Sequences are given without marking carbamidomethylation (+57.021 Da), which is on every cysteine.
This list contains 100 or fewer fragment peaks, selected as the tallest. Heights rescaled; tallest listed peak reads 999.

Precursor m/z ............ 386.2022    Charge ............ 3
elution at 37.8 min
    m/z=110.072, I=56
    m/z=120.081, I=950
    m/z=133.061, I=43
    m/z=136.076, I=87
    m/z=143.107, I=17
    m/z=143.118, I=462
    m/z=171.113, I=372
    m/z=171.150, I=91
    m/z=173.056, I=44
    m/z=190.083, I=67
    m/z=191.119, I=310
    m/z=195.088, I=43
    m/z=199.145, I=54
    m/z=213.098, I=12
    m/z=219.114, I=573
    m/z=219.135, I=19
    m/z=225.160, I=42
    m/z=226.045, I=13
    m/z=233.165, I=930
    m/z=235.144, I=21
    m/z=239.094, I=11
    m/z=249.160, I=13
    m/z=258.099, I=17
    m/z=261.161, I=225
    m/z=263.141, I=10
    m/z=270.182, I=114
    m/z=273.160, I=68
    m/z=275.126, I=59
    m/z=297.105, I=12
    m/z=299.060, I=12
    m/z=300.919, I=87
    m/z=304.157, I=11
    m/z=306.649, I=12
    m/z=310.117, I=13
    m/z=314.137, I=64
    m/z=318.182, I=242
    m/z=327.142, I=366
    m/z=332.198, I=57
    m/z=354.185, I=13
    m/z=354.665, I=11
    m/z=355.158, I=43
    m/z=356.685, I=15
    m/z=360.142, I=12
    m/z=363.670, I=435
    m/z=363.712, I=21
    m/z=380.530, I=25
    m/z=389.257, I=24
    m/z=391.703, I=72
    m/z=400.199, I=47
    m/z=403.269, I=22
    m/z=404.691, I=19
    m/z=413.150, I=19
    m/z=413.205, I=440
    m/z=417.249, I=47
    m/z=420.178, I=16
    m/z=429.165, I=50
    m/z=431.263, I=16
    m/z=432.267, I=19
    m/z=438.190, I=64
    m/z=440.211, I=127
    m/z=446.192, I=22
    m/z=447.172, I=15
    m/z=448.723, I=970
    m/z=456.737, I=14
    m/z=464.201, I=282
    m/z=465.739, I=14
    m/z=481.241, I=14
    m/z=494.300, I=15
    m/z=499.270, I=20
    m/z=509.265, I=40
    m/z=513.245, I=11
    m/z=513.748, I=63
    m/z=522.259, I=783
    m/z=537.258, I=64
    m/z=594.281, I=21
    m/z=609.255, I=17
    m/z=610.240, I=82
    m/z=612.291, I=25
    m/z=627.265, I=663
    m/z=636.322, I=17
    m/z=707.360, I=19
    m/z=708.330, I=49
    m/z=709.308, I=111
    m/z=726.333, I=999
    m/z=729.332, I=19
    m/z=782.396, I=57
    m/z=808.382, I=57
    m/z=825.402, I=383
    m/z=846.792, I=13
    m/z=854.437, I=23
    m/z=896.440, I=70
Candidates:
- LFAVVYHHGN 99%
Calculated mass: 1155.5825 Da; Source protein: Ubiquitin carboxyl-terminal hydrolase 10 (USP10, Q14694); Species: Homo sapiens
Ions assigned: 110.072 = Imm-H | 120.081 = Imm-F | 133.061 = y1 | 136.076 = Imm-Y | 143.118 = internal AV-CO | 171.113 = internal AV | 171.150 = internal VV-CO | 173.056 = y2-NH3 | 190.083 = y2 | 191.119 = internal FA-CO | 195.088 = internal HG | 199.145 = internal VV | 219.114 = internal FA | 233.165 = a2 | 235.144 = internal VY-CO | 261.161 = b2 | 263.141 = internal VY | 270.182 = internal AVV | 275.126 = internal HH | 310.117 = y3-NH3 | 314.137 = y5++ | 318.182 = internal FAV | 327.142 = y3 | 332.198 = b3 | 355.158 = y6-NH3++ | 363.670 = y6++ | 380.530 = prec-NH3+++ | 400.199 = internal VYH | 403.269 = a4 | 404.691 = y7-NH3++ | 413.205 = y7++ | 417.249 = internal FAVV | 431.263 = b4 | 438.190 = internal YHH | 440.211 = y8-NH3++ | 446.192 = y4-H2O | 447.172 = y4-NH3 | 448.723 = y8++ | 464.201 = y4 | 499.270 = internal VVYH | 513.748 = y9-NH3++ | 522.259 = y9++ | 537.258 = internal VYHH | 610.240 = y5-NH3 | 627.265 = y5 | 709.308 = y6-NH3 | 726.333 = y6 | 808.382 = y7-NH3 | 825.402 = y7 | 896.440 = y8

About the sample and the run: In terms of species, the sample is from Homo sapiens. Fragmentation was done with HCD.